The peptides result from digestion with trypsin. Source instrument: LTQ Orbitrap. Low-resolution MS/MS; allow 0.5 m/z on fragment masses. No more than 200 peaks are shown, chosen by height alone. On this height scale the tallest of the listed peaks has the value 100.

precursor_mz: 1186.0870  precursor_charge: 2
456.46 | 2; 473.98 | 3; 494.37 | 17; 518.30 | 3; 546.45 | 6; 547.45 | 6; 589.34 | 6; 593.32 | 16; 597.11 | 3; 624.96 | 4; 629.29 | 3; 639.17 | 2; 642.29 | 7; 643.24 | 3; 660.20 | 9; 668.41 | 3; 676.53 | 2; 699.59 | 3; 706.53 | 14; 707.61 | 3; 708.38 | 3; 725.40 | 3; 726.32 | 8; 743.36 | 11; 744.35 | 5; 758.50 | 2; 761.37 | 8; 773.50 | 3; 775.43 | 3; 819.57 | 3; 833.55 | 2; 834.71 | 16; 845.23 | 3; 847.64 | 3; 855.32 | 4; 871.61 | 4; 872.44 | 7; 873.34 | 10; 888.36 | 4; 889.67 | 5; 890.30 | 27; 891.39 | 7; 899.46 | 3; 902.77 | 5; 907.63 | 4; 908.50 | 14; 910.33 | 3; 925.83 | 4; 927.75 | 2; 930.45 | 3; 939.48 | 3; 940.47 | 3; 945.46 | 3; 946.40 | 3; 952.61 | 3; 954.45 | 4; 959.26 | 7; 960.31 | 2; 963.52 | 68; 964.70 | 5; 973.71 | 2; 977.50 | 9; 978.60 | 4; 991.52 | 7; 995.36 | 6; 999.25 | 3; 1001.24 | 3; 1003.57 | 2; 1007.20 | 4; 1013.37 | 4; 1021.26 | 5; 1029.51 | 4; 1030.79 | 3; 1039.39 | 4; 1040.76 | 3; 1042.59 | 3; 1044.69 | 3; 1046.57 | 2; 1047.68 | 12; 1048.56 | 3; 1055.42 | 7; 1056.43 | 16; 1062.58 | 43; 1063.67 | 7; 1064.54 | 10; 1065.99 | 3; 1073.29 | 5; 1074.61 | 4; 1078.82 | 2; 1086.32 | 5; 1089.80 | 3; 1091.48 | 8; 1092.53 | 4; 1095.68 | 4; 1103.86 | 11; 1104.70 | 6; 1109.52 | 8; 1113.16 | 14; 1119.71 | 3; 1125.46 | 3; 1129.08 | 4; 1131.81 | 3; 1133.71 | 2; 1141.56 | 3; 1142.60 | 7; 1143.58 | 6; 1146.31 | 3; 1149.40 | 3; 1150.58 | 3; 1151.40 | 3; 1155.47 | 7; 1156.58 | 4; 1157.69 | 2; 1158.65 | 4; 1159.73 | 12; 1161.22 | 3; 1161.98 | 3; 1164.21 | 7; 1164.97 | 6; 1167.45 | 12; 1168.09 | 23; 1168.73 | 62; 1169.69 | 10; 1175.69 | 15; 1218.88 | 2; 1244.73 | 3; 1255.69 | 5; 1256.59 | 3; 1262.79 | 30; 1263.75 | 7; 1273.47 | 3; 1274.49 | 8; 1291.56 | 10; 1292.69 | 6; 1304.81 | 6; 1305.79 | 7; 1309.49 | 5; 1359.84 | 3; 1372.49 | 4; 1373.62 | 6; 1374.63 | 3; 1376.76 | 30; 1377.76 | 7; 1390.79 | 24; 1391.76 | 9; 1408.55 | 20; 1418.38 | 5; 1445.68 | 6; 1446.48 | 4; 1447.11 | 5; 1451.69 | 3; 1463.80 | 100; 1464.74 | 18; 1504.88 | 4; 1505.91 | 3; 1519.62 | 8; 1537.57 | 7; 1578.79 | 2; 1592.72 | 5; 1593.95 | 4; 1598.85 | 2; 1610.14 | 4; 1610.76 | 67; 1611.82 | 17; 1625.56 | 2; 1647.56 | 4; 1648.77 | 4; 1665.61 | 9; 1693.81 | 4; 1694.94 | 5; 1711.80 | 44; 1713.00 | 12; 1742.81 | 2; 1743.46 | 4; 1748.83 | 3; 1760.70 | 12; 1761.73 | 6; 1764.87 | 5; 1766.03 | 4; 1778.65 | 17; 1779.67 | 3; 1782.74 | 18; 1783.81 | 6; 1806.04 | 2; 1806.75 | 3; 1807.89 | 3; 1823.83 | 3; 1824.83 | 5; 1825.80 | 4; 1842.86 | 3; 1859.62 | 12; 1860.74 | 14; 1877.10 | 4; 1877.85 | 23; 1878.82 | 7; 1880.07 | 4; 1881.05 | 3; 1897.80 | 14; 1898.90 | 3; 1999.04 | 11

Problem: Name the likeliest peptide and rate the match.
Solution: NEETDATFSNSLVEQIVYALK
Match confidence: 0.99
Lower-ranked matches: nothing close

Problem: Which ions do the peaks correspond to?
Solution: 494.37 y4+; 593.32 y5+; 706.53 y6+; 834.71 y7+; 963.52 y8+; 1062.58 y9+; 1175.69 y10+; 1262.79 y11+; 1376.76 y12+; 1463.80 y13+; 1610.76 y14+; 1711.80 y15+; 1782.74 y16+; 1897.80 y17+; 1999.04 y18+; 1064.54 y19++; 660.20 b6+; 761.37 b7+; 908.50 b8+; 995.36 b9+; 1109.52 b10+; 1309.49 b12+; 1408.55 b13+; 1537.57 b14+; 1665.61 b15+; 1778.65 b16+; 1877.85 b17+; 1244.73 y11-H2O+; 1764.87 y16-H2O+; 642.29 b6-H2O+; 743.36 b7-H2O+; 890.30 b8-H2O+; 977.50 b9-H2O+; 1091.48 b10-H2O+; 1291.56 b12-H2O+; 1519.62 b14-H2O+; 1760.70 b16-H2O+; 707.61 y6+ M+1; 964.70 y8+ M+1; 978.60 b9-H2O+ M+1; 1063.67 y9+ M+1; 1263.75 y11+ M+1; 1292.69 b12-H2O+ M+1; 1377.76 y12+ M+1; 1464.74 y13+ M+1; 1611.82 y14+ M+1; 1766.03 y16-H2O+ M+1; 1779.67 b16+ M+1; 1783.81 y16+ M+1; 1878.82 b17+ M+1; 1898.90 y17+ M+1

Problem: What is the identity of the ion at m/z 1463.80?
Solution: Peak at m/z 1463.80, assigned y13+: the last 13 residues (SNSLVEQIVYALK), charge 1+.